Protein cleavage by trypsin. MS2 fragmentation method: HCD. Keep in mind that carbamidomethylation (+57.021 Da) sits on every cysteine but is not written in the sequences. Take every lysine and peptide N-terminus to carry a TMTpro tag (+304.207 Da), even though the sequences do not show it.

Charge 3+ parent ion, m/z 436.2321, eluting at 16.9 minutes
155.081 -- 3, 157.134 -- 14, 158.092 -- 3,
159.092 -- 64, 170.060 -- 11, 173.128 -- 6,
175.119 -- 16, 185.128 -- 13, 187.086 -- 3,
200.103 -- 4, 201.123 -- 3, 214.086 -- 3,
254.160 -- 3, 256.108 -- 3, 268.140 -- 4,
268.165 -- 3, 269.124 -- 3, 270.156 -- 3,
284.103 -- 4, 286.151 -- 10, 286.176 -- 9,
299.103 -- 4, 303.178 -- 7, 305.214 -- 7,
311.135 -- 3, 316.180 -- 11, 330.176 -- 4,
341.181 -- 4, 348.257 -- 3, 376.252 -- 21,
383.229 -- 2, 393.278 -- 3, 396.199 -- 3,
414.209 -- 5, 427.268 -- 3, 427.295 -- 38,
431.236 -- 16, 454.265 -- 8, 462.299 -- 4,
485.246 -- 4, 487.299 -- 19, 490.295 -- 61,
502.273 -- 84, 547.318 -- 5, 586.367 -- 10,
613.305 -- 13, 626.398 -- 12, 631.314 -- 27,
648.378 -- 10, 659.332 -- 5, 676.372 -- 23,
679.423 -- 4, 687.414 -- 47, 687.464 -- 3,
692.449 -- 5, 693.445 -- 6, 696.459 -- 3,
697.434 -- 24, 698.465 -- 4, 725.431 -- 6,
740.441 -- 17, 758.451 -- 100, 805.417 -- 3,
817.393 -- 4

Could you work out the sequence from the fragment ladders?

With m/z 436.2321 and charge 3+, the precursor has a neutral mass of 1305.674 Da.

Reading from the C-terminal end, the y series starts at water plus a proton (19.018):
y1 175.119: +156.101 = R
y2 303.178: +128.059 = Q
y3 431.236: +128.058 = Q
y4 502.273: +71.037 = A
y5 631.314: +129.041 = E
y6 817.393: +186.079 = W
Subtracting the last y ion from MH+: 489.29 = perhaps A + N, or G + Q, after taking off the terminal +304.21 (order unknown)

Reading the b ions from the N-terminus, with a proton (1.007) as the start:
b1 376.252: +375.245 = A with the terminal +304.21
b2 490.295: +114.043 = N
b3 676.372: +186.077 = W
b4 805.417: +129.045 = E

The match is ANWEAQQR (calculated mass 1305.675 Da).

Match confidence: 99%
Peak labels: {"175.12": "y1", "303.18": "y2", "431.24": "y3", "502.27": "y4", "631.31": "y5", "817.39": "y6", "376.25": "b1", "490.30": "b2", "676.37": "b3", "805.42": "b4", "158.09": "y1-NH3", "286.15": "y2-NH3", "414.21": "y3-NH3", "485.25": "y4-NH3", "613.31": "y5-H2O", "348.26": "a1", "462.30": "a2", "648.38": "a3", "200.10": "internal-AQ", "159.09": "immonium W", "305.21": "intact tag"}